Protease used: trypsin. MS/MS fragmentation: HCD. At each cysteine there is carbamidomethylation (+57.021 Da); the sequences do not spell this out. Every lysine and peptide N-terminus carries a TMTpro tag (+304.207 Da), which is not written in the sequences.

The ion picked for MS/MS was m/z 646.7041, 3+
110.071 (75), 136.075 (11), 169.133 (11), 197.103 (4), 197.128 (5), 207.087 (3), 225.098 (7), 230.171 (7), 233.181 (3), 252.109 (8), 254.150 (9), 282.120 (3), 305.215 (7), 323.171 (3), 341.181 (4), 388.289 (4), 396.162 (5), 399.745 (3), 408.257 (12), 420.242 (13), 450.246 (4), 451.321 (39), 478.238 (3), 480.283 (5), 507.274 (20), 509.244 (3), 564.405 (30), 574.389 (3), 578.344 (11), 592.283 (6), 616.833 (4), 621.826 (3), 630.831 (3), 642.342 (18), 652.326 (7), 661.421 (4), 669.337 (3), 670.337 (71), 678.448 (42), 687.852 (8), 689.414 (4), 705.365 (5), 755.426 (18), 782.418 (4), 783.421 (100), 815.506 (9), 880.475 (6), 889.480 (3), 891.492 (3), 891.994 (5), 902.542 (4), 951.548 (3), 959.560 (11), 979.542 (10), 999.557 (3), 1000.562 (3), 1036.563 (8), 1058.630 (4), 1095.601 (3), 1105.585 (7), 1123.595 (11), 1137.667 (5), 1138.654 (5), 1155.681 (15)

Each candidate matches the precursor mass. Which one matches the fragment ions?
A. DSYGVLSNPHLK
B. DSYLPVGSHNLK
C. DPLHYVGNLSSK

B, namely DSYLPVGSHNLK.

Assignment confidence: very strong
Interpreted peaks: [(783.421, "b4"), (110.071, "imm. H"), (670.337, "b3"), (678.448, "y3"), (451.321, "y1"), (564.405, "y2"), (507.274, "b2"), (642.342, "a3"), (755.426, "a4"), (1155.681, "y8"), (420.242, "b1"), (408.257, "y4++"), (959.560, "y6"), (169.133, "internal PV-CO"), (578.344, "y8++"), (136.075, "imm. Y"), (1123.595, "b8"), (979.542, "b6"), (815.506, "y4"), (254.150, "internal PVG"), (252.109, "internal HN"), (687.852, "b10++"), (1036.563, "b7"), (1105.585, "b8-H2O"), (305.215, "whole tag"), (225.098, "internal SH"), (652.326, "b3-H2O"), (880.475, "b5"), (592.283, "internal PVGSHN"), (396.162, "internal GSHN"), (1138.654, "y8-NH3"), (197.128, "internal PV"), (1137.667, "y8-H2O"), (480.283, "y6++"), (661.421, "y3-NH3"), (197.103, "internal SH-CO"), (902.542, "y5"), (1058.630, "y7"), (341.181, "internal PVGS"), (478.238, "internal PVGSH"), (207.087, "internal SH-H2O"), (1095.601, "a8"), (282.120, "internal GSH"), (951.548, "a6"), (621.826, "b9-H2O++"), (630.831, "b9++"), (399.745, "y4-NH3++")]